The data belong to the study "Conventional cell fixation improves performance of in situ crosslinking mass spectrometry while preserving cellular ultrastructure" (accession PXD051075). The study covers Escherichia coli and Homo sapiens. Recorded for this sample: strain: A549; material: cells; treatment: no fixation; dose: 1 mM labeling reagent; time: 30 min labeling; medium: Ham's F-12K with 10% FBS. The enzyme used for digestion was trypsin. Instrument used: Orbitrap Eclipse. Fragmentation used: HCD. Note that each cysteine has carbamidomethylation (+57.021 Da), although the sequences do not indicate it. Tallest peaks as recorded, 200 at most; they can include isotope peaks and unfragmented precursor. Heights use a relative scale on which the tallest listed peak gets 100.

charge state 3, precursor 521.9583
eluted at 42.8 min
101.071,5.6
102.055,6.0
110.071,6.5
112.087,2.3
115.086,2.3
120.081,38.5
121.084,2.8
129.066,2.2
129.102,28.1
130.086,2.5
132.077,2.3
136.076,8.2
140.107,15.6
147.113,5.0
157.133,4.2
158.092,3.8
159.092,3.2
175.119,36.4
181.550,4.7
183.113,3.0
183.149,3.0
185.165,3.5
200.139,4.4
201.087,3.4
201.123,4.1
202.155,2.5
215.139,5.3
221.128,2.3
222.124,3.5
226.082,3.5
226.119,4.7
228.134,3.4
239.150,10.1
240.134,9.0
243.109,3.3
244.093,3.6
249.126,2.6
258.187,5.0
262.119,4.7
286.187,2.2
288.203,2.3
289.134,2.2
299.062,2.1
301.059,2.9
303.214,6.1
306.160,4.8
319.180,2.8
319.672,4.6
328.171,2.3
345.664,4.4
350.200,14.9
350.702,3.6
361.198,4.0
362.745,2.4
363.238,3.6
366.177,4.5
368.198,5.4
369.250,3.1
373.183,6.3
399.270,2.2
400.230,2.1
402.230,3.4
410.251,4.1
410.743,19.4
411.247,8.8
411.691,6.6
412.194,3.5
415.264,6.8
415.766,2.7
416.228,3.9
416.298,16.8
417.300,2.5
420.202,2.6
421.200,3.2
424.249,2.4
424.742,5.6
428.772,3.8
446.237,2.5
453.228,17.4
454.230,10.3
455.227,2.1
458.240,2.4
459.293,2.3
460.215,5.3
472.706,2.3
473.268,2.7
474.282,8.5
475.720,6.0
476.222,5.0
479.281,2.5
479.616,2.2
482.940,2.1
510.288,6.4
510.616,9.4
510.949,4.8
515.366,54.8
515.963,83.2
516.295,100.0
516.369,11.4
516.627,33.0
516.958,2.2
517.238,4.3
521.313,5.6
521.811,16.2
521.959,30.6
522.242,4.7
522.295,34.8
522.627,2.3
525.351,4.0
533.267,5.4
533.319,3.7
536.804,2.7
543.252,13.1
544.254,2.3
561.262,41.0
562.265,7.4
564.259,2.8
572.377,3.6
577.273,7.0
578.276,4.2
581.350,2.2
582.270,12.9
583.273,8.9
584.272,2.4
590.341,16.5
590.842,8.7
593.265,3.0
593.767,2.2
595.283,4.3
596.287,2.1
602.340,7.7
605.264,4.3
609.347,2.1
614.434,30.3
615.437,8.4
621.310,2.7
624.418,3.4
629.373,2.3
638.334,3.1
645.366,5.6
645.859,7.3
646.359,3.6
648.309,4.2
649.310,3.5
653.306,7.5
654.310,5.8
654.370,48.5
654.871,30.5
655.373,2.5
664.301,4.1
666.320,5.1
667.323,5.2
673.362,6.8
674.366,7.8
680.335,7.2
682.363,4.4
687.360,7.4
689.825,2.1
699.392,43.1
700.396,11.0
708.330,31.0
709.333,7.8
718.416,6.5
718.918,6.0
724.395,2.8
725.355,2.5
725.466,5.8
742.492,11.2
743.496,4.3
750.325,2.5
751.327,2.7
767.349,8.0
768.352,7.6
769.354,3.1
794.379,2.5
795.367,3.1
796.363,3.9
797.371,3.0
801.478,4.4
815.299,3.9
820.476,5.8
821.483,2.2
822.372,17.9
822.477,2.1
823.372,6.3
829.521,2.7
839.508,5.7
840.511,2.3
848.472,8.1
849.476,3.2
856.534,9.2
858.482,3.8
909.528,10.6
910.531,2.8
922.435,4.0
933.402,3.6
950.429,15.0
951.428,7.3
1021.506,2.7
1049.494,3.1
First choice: RTN[Deamidated]STFNQVVLKR (high)
Modified residues: deamidation on N3 | Error: +0.1 ppm | Backbone bonds with an ion: 10 of 12 | Protein: Large ribosomal subunit protein eL18 (RPL18, Q07020) | Species: Homo sapiens | Neutral mass: 1562.853 Da
Ions assigned:
m/z 515.37: y4
m/z 561.26: b5
m/z 120.08: F immonium
m/z 175.12: y1
m/z 522.30: precursor+++ iso1
m/z 708.33: b6
m/z 521.96: precursor+++
m/z 614.43: y5
m/z 822.37: b7
m/z 416.30: y3
m/z 950.43: b8
m/z 543.25: b5-H2O
m/z 516.37: y4 iso1
m/z 742.49: y6
m/z 856.53: y7
m/z 615.44: y5 iso1
m/z 709.33: b6 iso1
m/z 562.27: b5 iso1
m/z 951.43: b8 iso1
m/z 680.34: a6
m/z 411.69: b7++
m/z 373.18: b3
m/z 823.37: b7 iso1
m/z 303.21: y2
m/z 475.72: b8++
m/z 725.47: y6-NH3
m/z 839.51: y7-NH3
m/z 101.07: Q immonium
m/z 533.27: a5
m/z 460.22: b4
m/z 476.22: b8++ iso1
m/z 258.19: y4++
m/z 262.12: internal-FN
m/z 200.14: y3-NH3++
m/z 345.66: b6-H2O++
m/z 743.50: y6 iso1
m/z 922.44: a8
m/z 158.09: y1-NH3
m/z 428.77: y7++
m/z 363.24: y6-NH3++
m/z 933.40: b8-NH3
m/z 412.19: b7++ iso1
m/z 228.13: internal-QV
m/z 243.11: internal-NQ
m/z 1049.49: b9
m/z 121.08: F immonium iso1
m/z 1021.51: a9
m/z 249.13: internal-TF
m/z 417.30: y3 iso1
m/z 794.38: a7
m/z 840.51: y7-NH3 iso1
m/z 221.13: internal-TF-CO
m/z 522.63: precursor+++ iso2
m/z 112.09: R-NH3 immonium
m/z 544.25: b5-H2O iso1
m/z 399.27: y3-NH3
m/z 286.19: y2-NH3